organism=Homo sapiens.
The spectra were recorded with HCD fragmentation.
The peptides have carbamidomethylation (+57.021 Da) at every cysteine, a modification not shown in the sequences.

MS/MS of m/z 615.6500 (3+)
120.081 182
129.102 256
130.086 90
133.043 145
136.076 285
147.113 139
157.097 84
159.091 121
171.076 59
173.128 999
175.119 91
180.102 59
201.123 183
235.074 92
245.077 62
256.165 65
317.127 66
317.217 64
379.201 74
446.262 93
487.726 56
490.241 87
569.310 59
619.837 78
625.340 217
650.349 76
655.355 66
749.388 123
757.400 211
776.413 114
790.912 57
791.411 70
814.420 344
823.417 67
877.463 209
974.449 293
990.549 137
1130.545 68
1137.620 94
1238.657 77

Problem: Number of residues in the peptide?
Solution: Residues: 17.

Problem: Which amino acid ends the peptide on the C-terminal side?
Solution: K, that is, lysine.

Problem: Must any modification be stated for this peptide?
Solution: Yes (oxidation on M3).

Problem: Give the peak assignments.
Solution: F immonium 120.081, y1-H2O 129.102, y1-NH3 130.086, y1 147.113, a2 173.128, b2 201.123, internal M[Oxidation]S 235.074, internal DE 245.077, y3 317.217, y4 446.262, y10 2+ 569.310, y11 2+ 619.837, y12 2+ 655.355, y14 2+ 749.388, y7 776.413, y8 877.463, y9 990.549, y10 1137.620, y11 1238.657

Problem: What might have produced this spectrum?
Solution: SLM[Oxidation]STATFLTSKDEGLK (99%)
Probably mixed in: VGVCGPGLWER/2 at m/z 615.31, with b2 157.097, y1 175.119, b3 256.165, y3 490.241, y6 757.400, y7 814.420, y8 974.449, y10 1130.545